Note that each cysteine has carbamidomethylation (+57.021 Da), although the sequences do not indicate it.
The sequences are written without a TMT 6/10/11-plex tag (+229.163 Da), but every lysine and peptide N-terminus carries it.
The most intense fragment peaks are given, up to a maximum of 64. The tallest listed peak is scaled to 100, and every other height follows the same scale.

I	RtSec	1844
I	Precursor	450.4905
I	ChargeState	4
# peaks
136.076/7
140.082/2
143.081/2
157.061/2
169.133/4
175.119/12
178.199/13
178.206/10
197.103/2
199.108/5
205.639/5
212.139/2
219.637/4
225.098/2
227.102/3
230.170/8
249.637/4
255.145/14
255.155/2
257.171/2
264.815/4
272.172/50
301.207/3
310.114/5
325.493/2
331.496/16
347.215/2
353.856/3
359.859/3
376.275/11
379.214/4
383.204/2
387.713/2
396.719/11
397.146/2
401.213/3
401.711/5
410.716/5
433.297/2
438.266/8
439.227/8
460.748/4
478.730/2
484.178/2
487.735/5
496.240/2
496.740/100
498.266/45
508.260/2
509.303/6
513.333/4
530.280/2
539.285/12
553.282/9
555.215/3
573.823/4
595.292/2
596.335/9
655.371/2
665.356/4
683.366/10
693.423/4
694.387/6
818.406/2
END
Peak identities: y1+ +R = 175.12; y2+ +P = 272.17; y3+ +E = 401.21; y4+ +P = 498.27; y4++ = 249.64; y6+ +PV = 694.39; b1+ +A = 301.21; b2+ +H = 438.27; b2++ = 219.64; b3+ +A = 509.30; b3++ = 255.16; b4+ +S = 596.34; b5+ +S = 683.37; b6++ +H = 410.72; b7++ +G = 439.23; b8++ +D = 496.74; b8+++ = 331.50; b9++ +I = 553.28; y2-NH3+ = 255.15; y3-H2O+ = 383.20; b5-H2O+ = 665.36; b6-H2O++ = 401.71; b8-H2O++ = 487.74; a5+ = 655.37; SH-CO internal = 197.10; PE-CO internal = 199.11; SH internal = 225.10; PE internal = 227.10; HGD internal = 310.11; SHGD internal = 397.15; whole tag = 230.17
Candidate: AHASSHGDIPVPEPR
Chance of being right: 0.99
Modified residues: only the fixed ones; Chemical formula: C75[13C]4H124N23[15N]O24; Monoisotopic mass: 1797.9325 Da; Mass error: +0.2 ppm; Intensity explained: 72%; Source protein: GDP-fucose protein O-fucosyltransferase 4 (Fut11, Q8BHC9); Location: 400-414

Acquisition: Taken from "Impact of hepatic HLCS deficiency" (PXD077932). The sample analysed here came from Mus musculus. The sample: run type: fraction series; material: liver; genotype: Hlcs floxed; time: 24 h fasted; tmt mix: eGFP-injected control and iCre-injected Hlcs liver knockout; fraction: 12. The digestion used trypsin. Run on Orbitrap Fusion Lumos, fragmented with HCD.